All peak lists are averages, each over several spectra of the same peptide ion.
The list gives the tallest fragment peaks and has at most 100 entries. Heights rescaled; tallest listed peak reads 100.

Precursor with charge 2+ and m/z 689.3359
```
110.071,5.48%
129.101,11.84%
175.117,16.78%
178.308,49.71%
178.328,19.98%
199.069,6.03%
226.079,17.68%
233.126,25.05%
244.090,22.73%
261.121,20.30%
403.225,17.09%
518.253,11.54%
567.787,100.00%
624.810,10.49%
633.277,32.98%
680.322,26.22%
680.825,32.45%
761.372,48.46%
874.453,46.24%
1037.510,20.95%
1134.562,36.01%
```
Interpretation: ENPYLKDDVER
Conf.: 99%
Calculated monoisotopic mass: 1376.6572 Da; Bond coverage: 9 of 10; Organism: Escherichia coli
Fragment ions: y(1) at 175.12, b(2)-H2O at 226.08, int. PY-CO at 233.13, b(2) at 244.09, int. PY at 261.12, y(3) at 403.23, y(4) at 518.25, y(9)++ at 567.79, y(10)++ at 624.81, y(5) at 633.28, precursor-H2O++ at 680.32, precursor-H2O++ 13C at 680.83, y(6) at 761.37, y(7) at 874.45, y(8) at 1037.51, y(9) at 1134.56

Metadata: The specimen is from Escherichia coli. Fragmentation: HCD.